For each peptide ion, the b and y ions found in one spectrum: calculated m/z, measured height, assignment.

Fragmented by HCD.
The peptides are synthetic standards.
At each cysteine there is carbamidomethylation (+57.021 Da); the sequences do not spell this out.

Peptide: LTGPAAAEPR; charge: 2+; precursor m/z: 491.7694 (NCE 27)
215.1390(30) [b2]
272.1717(34) [y2]
384.7036(67) [y8²⁺]
401.2143(13) [y3]
435.2274(16) [y9²⁺]
440.2504(1) [b5]
472.2514(57) [y4]
511.2875(3) [b6]
543.2885(49) [y5]
614.3256(32) [y6]
711.3784(26) [y7]
768.3999(100) [y8]
869.4476(21) [y9]

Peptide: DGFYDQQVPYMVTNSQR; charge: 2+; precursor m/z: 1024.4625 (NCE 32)
175.1190(3) [y1]
303.1775(1) [y2]
320.1241(12) [b3]
390.2096(2) [y3]
483.1874(3) [b4]
504.2525(3) [y4]
598.2144(3) [b5]
605.3002(10) [y5]
704.3686(7) [y6]
726.2729(3) [b6]
835.4091(5) [y7]
854.3315(5) [b7]
953.4000(3) [b8]
998.4724(2) [y8]
1095.5251(100) [y9]
1194.5936(16) [y10]
1322.6521(7) [y11]
1450.7107(3) [y12]
1565.7377(4) [y13]

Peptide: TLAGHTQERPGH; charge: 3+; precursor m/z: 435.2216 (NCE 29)
156.0768(10) [y1]
215.1390(14) [b2]
310.1510(10) [y3]
412.7041(8) [y7²⁺]
466.2521(4) [y4]
481.2336(26) [y8²⁺]
509.7443(20) [y9²⁺]
545.2629(100) [y10²⁺]
595.2947(7) [y5]
601.8049(14) [y11²⁺]
723.3533(14) [y6]
824.4009(33) [y7]

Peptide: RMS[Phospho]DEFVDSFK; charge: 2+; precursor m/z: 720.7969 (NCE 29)
147.1128(87) [y1]
288.1489(25) [b2]
294.1812(58) [y2]
381.2133(100) [y3]
473.1805(15) [b7²⁺]
496.2402(50) [y4]
570.1742(34) [b4]
595.3086(14) [y5]
699.2168(25) [b5]
742.3770(13) [y6]
846.2852(37) [b6]
871.4196(24) [y7]
945.3536(35) [b7]
986.4465(14) [y8]
1060.3805(47) [b8]
1147.4126(12) [b9]

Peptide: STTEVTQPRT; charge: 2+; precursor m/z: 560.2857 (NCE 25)
189.0870(18) [b2]
276.1666(1) [y2]
290.1347(3) [b3]
351.2007(2) [y6²⁺]
373.2194(67) [y3]
415.7220(2) [y7²⁺]
419.1772(23) [b4]
466.2458(33) [y8²⁺]
500.7565(2) [b9²⁺]
501.2780(27) [y4]
516.7697(3) [y9²⁺]
518.2457(18) [b5]
602.3256(100) [y5]
619.2933(6) [b6]
701.3940(60) [y6]
747.3519(7) [b7]
830.4366(33) [y7]
931.4843(39) [y8]

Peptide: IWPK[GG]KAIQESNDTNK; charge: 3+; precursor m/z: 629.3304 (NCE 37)
147.1128(32) [y1]
261.1557(39) [y2]
300.1707(35) [b2]
362.2034(33) [y3]
477.2303(15) [y4]
591.2733(13) [y5]
678.3053(43) [y6]
745.3839(20) [y12²⁺]
793.9103(100) [y13²⁺]
807.3479(37) [y7]
935.4065(22) [y8]
1048.4906(22) [y9]
1119.5277(45) [y10]
1247.6227(34) [y11]

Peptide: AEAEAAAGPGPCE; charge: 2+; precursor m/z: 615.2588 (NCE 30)
148.0604(12) [y1]
201.0870(35) [b2]
272.1241(39) [b3]
308.0911(10) [y2]
401.1667(8) [b4]
405.1439(48) [y3]
462.1653(13) [y4]
472.2038(15) [b5]
543.2409(20) [b6]
559.2181(61) [y5]
614.2780(9) [b7]
616.2396(100) [y6]
671.2995(7) [b8]
687.2767(25) [y7]
758.3138(8) [y8]
825.3737(6) [b10]
829.3509(5) [y9]

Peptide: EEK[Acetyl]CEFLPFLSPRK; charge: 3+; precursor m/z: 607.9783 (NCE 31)
147.1128(1) [y1]
374.2292(4) [y6²⁺]
400.2667(6) [y3]
422.7556(60) [y7²⁺]
429.1980(4) [b3]
479.2976(5) [y8²⁺]
487.2987(19) [y4]
552.8318(2) [y9²⁺]
589.2286(3) [b4]
600.3828(27) [y5]
617.3531(4) [y10²⁺]
697.3685(13) [y11²⁺]
718.2712(10) [b5]
747.4512(22) [y6]
782.4213(4) [y12²⁺]
844.5040(100) [y7]
865.3397(8) [b6]
957.5880(4) [y8]
978.4237(4) [b7]
1104.6564(2) [y9]

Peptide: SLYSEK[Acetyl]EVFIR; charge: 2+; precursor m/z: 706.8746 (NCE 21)
175.1190(15) [y1]
201.1234(18) [b2]
288.2030(11) [y2]
364.1867(17) [b3]
435.2714(31) [y3]
451.2187(5) [b4]
481.7689(2) [y7²⁺]
525.2849(7) [y8²⁺]
534.3398(9) [y4]
580.2613(3) [b5]
606.8166(100) [y9²⁺]
663.3824(17) [y5]
750.3668(5) [b6]
833.4880(21) [y6]
879.4094(6) [b7]
962.5306(12) [y7]
978.4778(12) [b8]
1049.5626(51) [y8]
1125.5463(6) [b9]
1212.6259(24) [y9]
1238.6304(8) [b10]